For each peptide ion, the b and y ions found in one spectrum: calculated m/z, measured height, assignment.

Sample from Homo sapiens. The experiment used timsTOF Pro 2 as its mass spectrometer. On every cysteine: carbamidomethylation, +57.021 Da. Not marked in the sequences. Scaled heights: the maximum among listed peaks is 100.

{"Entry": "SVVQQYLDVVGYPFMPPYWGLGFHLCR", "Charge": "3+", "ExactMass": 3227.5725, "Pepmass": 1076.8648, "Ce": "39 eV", "peak_mz": [286.1761, 414.2347, 480.2476, 542.2933, 573.2873, 585.2926, 703.3453, 705.3566, 751.8717, 789.3824, 818.4407, 933.4677, 939.4526, 1020.9842, 1032.5360, 1049.4950, 1099.0292, 1145.5673, 1148.5634, 1188.6260, 1206.0768, 1262.6189, 1308.6306, 1344.1505, 1351.6892, 1408.1798, 1472.2091, 1502.7362, 1521.7433, 1595.8104], "height": [36, 97, 63, 60, 40, 19, 57, 35, 68, 35, 21, 81, 51, 89, 16, 100, 17, 40, 65, 38, 35, 48, 40, 33, 36, 41, 33, 17, 41, 17], "ann": ["b3", "b4", "y8²⁺", "b5", "y9²⁺", "y4", "y11²⁺", "b6", "y12²⁺", "y6", "b7", "b8", "y15²⁺", "y16²⁺", "b9", "y17²⁺", "y18²⁺", "y9", "y19²⁺", "b11", "y20²⁺", "y21²⁺", "y10", "y22²⁺", "b12", "y23²⁺", "y24²⁺", "y12", "y25²⁺", "b14"]}

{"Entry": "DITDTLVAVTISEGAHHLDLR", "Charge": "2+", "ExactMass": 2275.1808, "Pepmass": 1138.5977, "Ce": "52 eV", "peak_mz": [288.2030, 330.1660, 403.2299, 546.2406, 653.3729, 659.3246, 758.3931, 829.4302, 861.4689, 918.4904, 928.4986, 1029.5463, 1047.5330, 1134.5651, 1247.6492, 1348.6968], "height": [48, 17, 38, 47, 88, 81, 36, 72, 41, 47, 100, 20, 41, 34, 17, 38], "ann": ["y2", "b3", "y3", "b5", "y5", "b6", "b7", "b8", "y7", "y8", "b9", "b10", "y9", "y10", "y11", "y12"]}

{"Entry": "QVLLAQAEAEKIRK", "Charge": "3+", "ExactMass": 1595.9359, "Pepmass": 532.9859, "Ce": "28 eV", "peak_mz": [228.1343, 372.7400, 416.2980, 437.2613, 454.3024, 472.7798, 536.8091, 544.3929, 572.3276, 628.8697, 673.4355, 685.4117, 734.9459, 744.4727, 873.5153, 944.5524, 1072.6110, 1143.6481], "height": [39, 37, 13, 74, 26, 28, 14, 26, 89, 100, 44, 91, 23, 72, 29, 13, 13, 57], "ann": ["b2", "y6²⁺", "y3", "y7²⁺", "b4", "y8²⁺", "y9²⁺", "y4", "y10²⁺", "y11²⁺", "y5", "y12²⁺", "y13²⁺", "y6", "y7", "y8", "y9", "y10"]}

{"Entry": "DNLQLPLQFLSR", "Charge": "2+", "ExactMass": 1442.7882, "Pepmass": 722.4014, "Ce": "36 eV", "peak_mz": [230.0771, 343.1612, 375.2350, 471.2198, 522.3035, 650.3621, 763.4461, 860.4988, 973.5829, 1069.5676, 1101.6415, 1269.6837], "height": [50, 100, 20, 48, 60, 46, 10, 58, 58, 39, 47, 31], "ann": ["b2", "b3", "y3", "b4", "y4", "y5", "y6", "y7", "y8", "b9", "y9", "b11"]}

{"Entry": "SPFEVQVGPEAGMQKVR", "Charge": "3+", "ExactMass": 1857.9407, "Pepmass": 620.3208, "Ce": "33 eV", "peak_mz": [332.1605, 359.7051, 402.2823, 461.2031, 508.2713, 530.3409, 536.7820, 560.2715, 586.3162, 650.3455, 661.3814, 688.3301, 718.4028, 764.4011, 787.3985, 789.4399, 844.4199, 1015.5353, 1072.5568, 1171.6252, 1299.6838], "height": [24, 61, 29, 11, 53, 38, 93, 64, 100, 44, 24, 13, 25, 11, 76, 69, 24, 24, 57, 55, 15], "ann": ["b3", "y6²⁺", "y3", "b4", "y9²⁺", "y4", "y10²⁺", "b5", "y11²⁺", "y12²⁺", "y5", "b6", "y6", "y14²⁺", "b7", "y7", "b8", "y9", "y10", "y11", "y12"]}

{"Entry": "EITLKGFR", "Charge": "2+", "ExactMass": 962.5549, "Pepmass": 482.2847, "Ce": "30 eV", "peak_mz": [243.1339, 344.1816, 379.2088, 507.3038, 620.3879, 721.4355], "height": [38, 10, 71, 100, 77, 79], "ann": ["b2", "b3", "y3", "y4", "y5", "y6"]}

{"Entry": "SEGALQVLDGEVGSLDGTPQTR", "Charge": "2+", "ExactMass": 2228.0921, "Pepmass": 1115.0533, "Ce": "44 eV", "peak_mz": [458.2245, 501.2780, 586.2831, 602.3256, 659.3471, 685.3515, 774.3741, 798.4356, 887.4581, 1031.5116, 1099.5266, 1130.5801, 1198.5950, 1259.6227, 1316.6440, 1431.6710, 1455.7325, 1544.7551, 1570.7595, 1643.8235], "height": [31, 33, 77, 12, 100, 55, 27, 67, 12, 26, 64, 61, 63, 12, 12, 29, 63, 12, 17, 42], "ann": ["b5", "y4", "b6", "y5", "y6", "b7", "y7", "b8", "y8", "y10", "b11", "y11", "b12", "y12", "y13", "y14", "b15", "y15", "b16", "y16"]}

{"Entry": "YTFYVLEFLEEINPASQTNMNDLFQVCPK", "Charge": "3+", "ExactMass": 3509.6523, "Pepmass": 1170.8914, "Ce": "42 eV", "peak_mz": [404.1962, 503.2646, 631.3232, 674.3184, 925.4322], "height": [100, 93, 24, 54, 61], "ann": ["y3", "y4", "y5", "b5", "y16²⁺"]}